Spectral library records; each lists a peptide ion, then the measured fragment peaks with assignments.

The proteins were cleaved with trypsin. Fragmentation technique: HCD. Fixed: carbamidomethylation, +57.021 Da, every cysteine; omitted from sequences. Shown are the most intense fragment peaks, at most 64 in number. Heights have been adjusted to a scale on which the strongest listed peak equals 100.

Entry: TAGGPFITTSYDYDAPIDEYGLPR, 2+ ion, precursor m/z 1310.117
(185.092 6) | (204.087 8) | (211.142 6) = PI internal |
(212.103 22) = b3-H2O | (215.138 8) = IT internal | (217.133 48) = PF-CO internal |
(226.118 6) | (238.117 8) | (245.128 43) = PF internal |
(247.143 6) | (255.145 26) = y2-NH3 | (262.154 14) |
(272.171 51) = y2 | (274.154 8) | (302.149 17) = GPF internal |
(321.155 5) | (326.173 6) = PID internal | (330.217 10) |
(331.176 29) | (349.151 6) | (355.198 6) |
(357.192 7) | (358.211 11) = PFI internal | (359.172 19) = GGPF internal |
(366.177 14) = b5-H2O | (385.188 11) | (385.255 6) = y3 |
(387.241 7) | (389.181 10) | (402.214 8) |
(430.209 11) | (441.253 7) | (442.279 17) = y4 |
(444.259 11) | (468.224 11) | (472.256 6) |
(485.249 6) | (498.279 6) | (503.263 8) = a6 |
(513.244 28) = b6-H2O | (515.300 9) | (516.285 6) |
(531.255 17) = b6 | (598.335 5) | (599.318 11) |
(605.339 31) = y5 | (616.343 7) = a7 | (626.331 10) = b7-H2O |
(644.342 8) = b7 | (734.383 81) = y6 | (849.414 11) = y7 |
(1059.543 37) = y9 | (1130.583 100) = y10 | (1245.622 14) = y11 |
(1408.670 40) = y12 | (1523.701 20) = y13 | (1525.721 6) |
(1686.774 17) = y14 | (1773.795 23) = y15 | (1874.838 24) = y16 |
(1931.868 5) | (1975.897 43) = y17 | (2088.977 7) = y18 |
(2090.975 6)
Match confidence: 99%

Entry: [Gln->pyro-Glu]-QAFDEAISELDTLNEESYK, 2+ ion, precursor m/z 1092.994
(155.081 11) = a2 | (157.133 18) | (159.091 10) |
(167.081 9) | (169.097 12) | (173.128 8) |
(175.119 21) | (183.112 11) | (183.149 12) |
(185.055 16) | (185.092 8) | (185.128 33) |
(185.164 9) | (186.088 8) | (187.108 8) |
(187.144 27) | (197.128 11) | (199.071 13) |
(201.086 9) | (201.123 15) | (211.144 9) |
(212.102 10) | (213.086 7) | (213.159 13) |
(215.139 15) | (217.081 27) | (223.107 10) |
(226.118 21) | (227.101 9) | (228.133 12) |
(229.117 10) | (235.108 8) | (240.134 10) |
(242.149 8) | (244.092 23) | (245.076 100) |
(254.149 8) | (256.092 11) | (263.102 52) |
(269.123 8) | (270.107 9) | (284.197 33) |
(302.150 9) = a3 | (310.176 13) = y2 | (312.154 17) |
(316.113 43) = DEA internal | (330.139 24) = b3 | (360.198 9) |
(374.134 12) = FDE-H2O internal | (392.144 36) = FDE internal | (397.208 20) = y3 |
(399.163 26) | (417.174 16) = a4 | (445.170 67) = b4 |
(463.180 11) = AFDE internal | (508.238 9) = y4-H2O | (526.249 14) = y4 |
(546.228 8) | (556.204 12) = b5-H2O | (574.211 32) = b5 |
(645.249 15) = b6 | (655.297 8) = y5 | (769.334 15) = y6 |
(848.463 13)
Match confidence: 99%